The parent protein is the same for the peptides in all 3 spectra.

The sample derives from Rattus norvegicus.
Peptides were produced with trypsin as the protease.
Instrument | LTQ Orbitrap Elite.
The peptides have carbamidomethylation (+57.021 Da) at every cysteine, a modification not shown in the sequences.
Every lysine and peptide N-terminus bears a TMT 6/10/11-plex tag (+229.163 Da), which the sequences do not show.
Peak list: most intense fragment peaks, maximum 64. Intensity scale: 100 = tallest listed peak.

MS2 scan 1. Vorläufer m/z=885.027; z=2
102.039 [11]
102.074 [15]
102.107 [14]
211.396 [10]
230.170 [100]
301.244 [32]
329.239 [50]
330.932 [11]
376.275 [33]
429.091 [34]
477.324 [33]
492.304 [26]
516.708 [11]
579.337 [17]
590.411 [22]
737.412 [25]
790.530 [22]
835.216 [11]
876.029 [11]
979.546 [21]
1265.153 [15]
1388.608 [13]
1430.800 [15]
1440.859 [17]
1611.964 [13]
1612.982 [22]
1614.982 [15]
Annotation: 376.28 = y_1, 477.32 = y_2, 590.41 = y_3, 790.53 = y_5, 329.24 = b_1, 492.30 = b_2, 579.34 = b_3, 737.41 = b_5, 979.55 = b_7, 301.24 = a_1, 876.03 = p-H2O^2+, 230.17 = cleaved tag
First choice: VYSASLESLLTK
Chance of being right: 0.99

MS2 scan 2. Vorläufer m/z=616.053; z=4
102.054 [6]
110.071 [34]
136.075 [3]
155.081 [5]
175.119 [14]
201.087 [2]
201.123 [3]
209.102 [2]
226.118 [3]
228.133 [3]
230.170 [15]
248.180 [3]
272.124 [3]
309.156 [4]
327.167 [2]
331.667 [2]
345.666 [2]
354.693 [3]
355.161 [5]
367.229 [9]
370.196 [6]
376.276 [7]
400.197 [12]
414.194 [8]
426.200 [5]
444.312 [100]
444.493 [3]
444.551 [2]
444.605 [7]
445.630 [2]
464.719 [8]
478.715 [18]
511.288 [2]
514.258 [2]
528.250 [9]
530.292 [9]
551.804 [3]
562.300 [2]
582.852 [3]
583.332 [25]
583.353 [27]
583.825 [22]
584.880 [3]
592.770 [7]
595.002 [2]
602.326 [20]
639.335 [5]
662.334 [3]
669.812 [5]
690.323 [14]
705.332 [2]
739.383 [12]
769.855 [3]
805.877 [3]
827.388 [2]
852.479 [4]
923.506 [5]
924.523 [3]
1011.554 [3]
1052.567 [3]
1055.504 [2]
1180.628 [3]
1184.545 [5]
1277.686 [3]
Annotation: 175.12 = y_1, 602.33 = y_5, 739.38 = y_6, 370.20 = y_6^2+, 852.48 = y_7, 923.51 = y_8, 1052.57 = y_9, 562.30 = y_10^2+, 1180.63 = y_11, 639.34 = y_12^2+, 367.23 = b_1, 530.29 = b_2, 690.32 = b_3, 345.67 = b_3^2+, 827.39 = b_4, 414.19 = b_4^2+, 478.72 = b_5^2+, 1055.50 = b_6, 528.25 = b_6^2+, 1184.55 = b_7, 592.77 = b_7^2+, 669.81 = b_9^2+, 705.33 = b_10^2+, 769.86 = b_11^2+, 514.26 = y_4-NH3, 662.33 = a_3, 155.08 = int. PG, 201.09 = int. AE, 209.10 = int. HA, 226.12 = int. PGA, 228.13 = int. QV, 272.12 = int. AEA, 355.16 = int. EPGA, 426.20 = int. PGAEA, 102.05 = imm. E, 110.07 = imm. H, 136.08 = imm. Y, 230.17 = cleaved tag
First choice: HYCHEVEPGAEALHAQVER
Chance of being right: 0.99

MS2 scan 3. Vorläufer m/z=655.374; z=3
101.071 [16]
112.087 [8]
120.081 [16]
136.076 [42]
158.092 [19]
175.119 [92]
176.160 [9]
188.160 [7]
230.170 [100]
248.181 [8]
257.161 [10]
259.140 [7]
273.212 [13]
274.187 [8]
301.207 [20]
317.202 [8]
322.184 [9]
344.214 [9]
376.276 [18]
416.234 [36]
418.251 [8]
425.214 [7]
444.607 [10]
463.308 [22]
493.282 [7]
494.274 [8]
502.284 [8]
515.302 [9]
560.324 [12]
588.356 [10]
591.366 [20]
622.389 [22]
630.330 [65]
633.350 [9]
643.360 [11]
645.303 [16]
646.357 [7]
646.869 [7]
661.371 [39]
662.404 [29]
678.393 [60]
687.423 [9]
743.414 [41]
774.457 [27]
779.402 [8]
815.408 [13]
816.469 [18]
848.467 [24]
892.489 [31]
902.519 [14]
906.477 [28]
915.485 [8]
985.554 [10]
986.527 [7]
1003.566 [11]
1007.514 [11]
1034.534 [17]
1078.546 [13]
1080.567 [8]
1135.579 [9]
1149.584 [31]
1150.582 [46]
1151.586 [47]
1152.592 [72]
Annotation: 376.28 = y_1, 463.31 = y_2, 591.37 = y_3, 662.40 = y_4, 848.47 = y_6, 560.32 = b_3, 661.37 = b_4, 774.46 = b_5, 902.52 = b_6, 1003.57 = b_7, 643.36 = b_4-H2O, 985.55 = b_7-H2O, 986.53 = b_7-NH3, 101.07 = imm. Q, 230.17 = cleaved tag
First choice: TTQTLQTLGEAQSK
Chance of being right: 0.99

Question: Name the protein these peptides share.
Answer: Myb-binding protein 1A (Mybbp1a, O35821).

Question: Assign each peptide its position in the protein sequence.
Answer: HYCHEVEPGAEALHAQVER (886-904), VYSASLESLLTK (974-985), TTQTLQTLGEAQSK (1062-1075).

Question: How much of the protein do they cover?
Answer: Of 1344 residues, they cover 45 (3%).